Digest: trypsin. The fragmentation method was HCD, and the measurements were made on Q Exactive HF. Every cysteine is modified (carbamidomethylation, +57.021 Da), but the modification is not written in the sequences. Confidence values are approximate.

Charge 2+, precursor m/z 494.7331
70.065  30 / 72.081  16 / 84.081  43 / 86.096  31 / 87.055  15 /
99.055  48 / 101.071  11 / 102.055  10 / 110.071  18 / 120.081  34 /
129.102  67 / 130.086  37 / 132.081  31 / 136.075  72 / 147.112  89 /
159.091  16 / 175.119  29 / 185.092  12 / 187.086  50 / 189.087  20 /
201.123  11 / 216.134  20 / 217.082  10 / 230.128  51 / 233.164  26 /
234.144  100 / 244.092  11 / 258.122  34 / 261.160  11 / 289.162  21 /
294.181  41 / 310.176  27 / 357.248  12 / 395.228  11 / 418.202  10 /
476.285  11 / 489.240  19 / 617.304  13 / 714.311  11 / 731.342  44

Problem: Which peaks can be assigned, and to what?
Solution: 175.12 y1 +R; 289.16 y2 +N; 418.20 y3 +E; 489.24 y4 +A; 617.30 y5 +Q; 731.34 y6 +N; 258.12 b2 +AW; 714.31 y6-NH3; 230.13 a2; 87.06 immonium N; 101.07 immonium Q; 102.06 immonium E; 159.09 immonium W

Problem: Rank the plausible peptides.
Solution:
  AWNQAENR - firm, 99%

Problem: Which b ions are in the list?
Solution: b2.

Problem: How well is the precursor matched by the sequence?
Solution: Calculated m/z: 494.7334; error: -0.6 ppm.

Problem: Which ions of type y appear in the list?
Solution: y1, y2, y3, y4, y5 and y6.

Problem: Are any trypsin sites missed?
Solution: Zero missed sites.